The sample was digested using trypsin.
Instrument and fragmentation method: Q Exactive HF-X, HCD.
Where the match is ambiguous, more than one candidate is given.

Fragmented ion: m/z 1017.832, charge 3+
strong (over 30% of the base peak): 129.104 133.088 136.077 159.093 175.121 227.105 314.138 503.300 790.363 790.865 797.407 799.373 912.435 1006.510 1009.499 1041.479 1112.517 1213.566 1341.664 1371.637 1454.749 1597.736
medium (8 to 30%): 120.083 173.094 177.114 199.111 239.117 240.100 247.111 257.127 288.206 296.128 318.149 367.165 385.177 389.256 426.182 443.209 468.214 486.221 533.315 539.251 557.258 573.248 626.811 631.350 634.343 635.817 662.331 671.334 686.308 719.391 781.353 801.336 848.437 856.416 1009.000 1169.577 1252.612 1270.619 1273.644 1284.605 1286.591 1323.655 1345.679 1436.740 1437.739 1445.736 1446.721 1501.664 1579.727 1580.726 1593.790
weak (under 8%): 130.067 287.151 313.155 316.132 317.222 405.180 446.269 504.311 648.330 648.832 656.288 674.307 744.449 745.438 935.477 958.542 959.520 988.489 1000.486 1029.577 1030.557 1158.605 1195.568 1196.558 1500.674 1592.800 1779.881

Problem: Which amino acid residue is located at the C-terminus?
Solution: Arginine, R.

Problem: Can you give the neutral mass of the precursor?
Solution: Applying (m/z − 1.00728) × 3 yields 3050.474 Da.

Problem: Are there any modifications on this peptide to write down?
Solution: No modification to report.

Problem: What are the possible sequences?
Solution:
* KVFSAWESAYTALPESATAEDYMNTIR (prob. 99%)

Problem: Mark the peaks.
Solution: 1597.736 is y(14), 1454.749 is b(13), 1041.479 is y(8), 799.373 is y(14)²⁺, 1213.566 is y(10), 1112.517 is y(9), 227.105 is int. PE, 1341.664 is b(12), 159.093 is immonium W, 797.407 is y(6), 136.077 is immonium Y, 912.435 is y(7), 314.138 is int. PES, 790.865 is y(14)-NH3²⁺, 503.300 is y(4), 1006.510 is b(9), 790.363 is y(14)-H2O²⁺, 1371.637 is y(12), 175.121 is y(1), 626.811 is b(11)-H2O²⁺, 296.128 is int. PES-H2O, 199.111 is int. PE-CO, 1284.605 is y(11), 634.343 is y(5), 120.083 is immonium F, 1169.577 is b(10), 662.331 is b(12)-H2O²⁺, 1580.726 is y(14)-H2O isotope, 385.177 is int. PESA, 1579.727 is y(14)-H2O, 389.256 is y(3), 848.437 is b(7), 486.221 is int. PESAT, 533.315 is b(5), 635.817 is b(11)²⁺, 288.206 is y(2), 719.391 is b(6), 1323.655 is b(12)-H2O, 1252.612 is b(11)-H2O, 1437.739 is b(13)-H2O isotope, 1436.740 is b(13)-H2O, 173.094 is int. TA, 1270.619 is b(11), 671.334 is b(12)²⁺, 1286.591 is y(23)-H2O²⁺, 1501.664 is y(13) isotope, 1500.674 is y(13), 316.132 is int. WE, 935.477 is b(8)
Probable second peptide in the scan: QQWFTADEADVLANEGLK (2+), giving 257.127 is b(2), 317.222 is y(3), 443.209 is b(3), 446.269 is y(4), 631.350 is y(6), 1273.644 is y(12), 1445.736 is y(14), 1592.800 is y(15)